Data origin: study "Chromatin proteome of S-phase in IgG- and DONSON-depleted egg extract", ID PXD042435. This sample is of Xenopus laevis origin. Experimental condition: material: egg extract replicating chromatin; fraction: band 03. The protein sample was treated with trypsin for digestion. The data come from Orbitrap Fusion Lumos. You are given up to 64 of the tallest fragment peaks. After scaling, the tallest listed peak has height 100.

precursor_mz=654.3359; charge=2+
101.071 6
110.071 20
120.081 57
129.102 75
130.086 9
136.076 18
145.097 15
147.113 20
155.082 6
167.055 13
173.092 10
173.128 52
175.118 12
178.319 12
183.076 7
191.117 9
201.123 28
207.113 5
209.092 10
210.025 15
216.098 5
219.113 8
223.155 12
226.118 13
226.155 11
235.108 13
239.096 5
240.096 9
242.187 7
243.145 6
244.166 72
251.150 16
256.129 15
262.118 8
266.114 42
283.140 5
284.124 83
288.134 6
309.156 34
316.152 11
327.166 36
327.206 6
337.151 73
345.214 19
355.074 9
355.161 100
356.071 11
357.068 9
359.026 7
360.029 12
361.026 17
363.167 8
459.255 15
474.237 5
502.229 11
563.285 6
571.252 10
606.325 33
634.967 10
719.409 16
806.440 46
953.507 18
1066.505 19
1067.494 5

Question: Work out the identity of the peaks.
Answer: y1 147.113, y2 244.166, y3 345.214, y4 459.255, y5 606.325, y6 719.409, y7 806.440, y8 953.507, b2 183.076, b3 284.124, b4 355.161, b5 502.229, y1-H2O 129.102, y1-NH3 130.086, y2-H2O 226.155, y3-H2O 327.206, b3-H2O 266.114, b4-H2O 337.151, b6-H2O 571.252, a2 155.082, a3 256.129, a4 327.166, a5 474.237, int AT-CO 145.097, int AT 173.092, int SI-CO 173.128, int AF-CO 191.117, int SI 201.123, int FS-CO 207.113, int NT 216.098, int AF 219.113, int FS 235.108, int FN 262.118, int FNT 363.167, imm Q 101.071, imm F 120.081

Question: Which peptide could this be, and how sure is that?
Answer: (-17.03)-QATAFSIFNTPK
Conf.: confident, 99%
Other possibilities: none

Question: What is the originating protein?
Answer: Nuclear mitotic apparatus protein 1 S homeolog isoform X1 (numa1.S, A0A1L8HBI9), residues 2209 to 2220.